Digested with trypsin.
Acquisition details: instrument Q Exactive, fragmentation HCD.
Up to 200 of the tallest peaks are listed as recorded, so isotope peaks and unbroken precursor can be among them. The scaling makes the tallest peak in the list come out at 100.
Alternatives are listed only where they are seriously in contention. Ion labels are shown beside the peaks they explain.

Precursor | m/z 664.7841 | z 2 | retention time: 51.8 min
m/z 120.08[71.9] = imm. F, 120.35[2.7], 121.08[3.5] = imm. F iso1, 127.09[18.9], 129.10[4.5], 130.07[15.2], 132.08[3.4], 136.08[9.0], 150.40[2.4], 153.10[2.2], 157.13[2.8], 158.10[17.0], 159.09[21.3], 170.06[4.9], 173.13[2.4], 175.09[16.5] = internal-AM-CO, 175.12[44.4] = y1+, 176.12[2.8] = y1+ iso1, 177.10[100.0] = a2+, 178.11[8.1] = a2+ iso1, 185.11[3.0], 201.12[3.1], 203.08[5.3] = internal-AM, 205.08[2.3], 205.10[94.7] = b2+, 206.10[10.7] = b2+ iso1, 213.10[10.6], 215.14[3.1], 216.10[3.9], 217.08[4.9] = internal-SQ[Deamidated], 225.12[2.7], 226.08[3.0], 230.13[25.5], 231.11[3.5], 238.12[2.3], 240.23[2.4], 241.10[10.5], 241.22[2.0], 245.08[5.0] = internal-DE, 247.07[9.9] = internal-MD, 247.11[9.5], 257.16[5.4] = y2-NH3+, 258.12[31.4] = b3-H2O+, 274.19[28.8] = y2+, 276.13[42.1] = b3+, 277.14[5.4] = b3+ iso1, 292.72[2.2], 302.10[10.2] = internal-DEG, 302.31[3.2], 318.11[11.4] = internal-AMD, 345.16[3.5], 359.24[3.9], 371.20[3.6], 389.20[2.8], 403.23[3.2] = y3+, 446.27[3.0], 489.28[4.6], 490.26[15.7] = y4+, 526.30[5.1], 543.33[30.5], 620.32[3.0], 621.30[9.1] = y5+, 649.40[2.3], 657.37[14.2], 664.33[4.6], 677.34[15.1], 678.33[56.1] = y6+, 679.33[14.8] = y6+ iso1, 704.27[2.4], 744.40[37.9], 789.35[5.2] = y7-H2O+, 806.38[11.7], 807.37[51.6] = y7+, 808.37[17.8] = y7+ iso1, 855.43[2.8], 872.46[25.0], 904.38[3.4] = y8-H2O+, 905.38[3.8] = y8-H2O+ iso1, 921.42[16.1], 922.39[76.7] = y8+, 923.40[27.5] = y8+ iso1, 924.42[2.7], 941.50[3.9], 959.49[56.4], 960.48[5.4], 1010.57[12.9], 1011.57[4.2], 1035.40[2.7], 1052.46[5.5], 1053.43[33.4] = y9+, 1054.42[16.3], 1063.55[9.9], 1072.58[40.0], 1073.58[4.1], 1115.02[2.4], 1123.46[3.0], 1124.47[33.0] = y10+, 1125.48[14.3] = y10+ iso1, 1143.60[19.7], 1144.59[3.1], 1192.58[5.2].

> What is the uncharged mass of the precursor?
Result 1327.554 Da; calc: (m/z − 1.00728) × 2.

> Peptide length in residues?
Residue count: 12.

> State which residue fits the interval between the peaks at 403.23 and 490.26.
The residue matching the gap of 87.03 is serine (S), residue mass 87.03.

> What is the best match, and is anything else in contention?
#1 GFAMDEGMSQ[Deamidated]VR [0.99]

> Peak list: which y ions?
y1, y2, y3, y4, y5, y6, y7, y8, y9 and y10.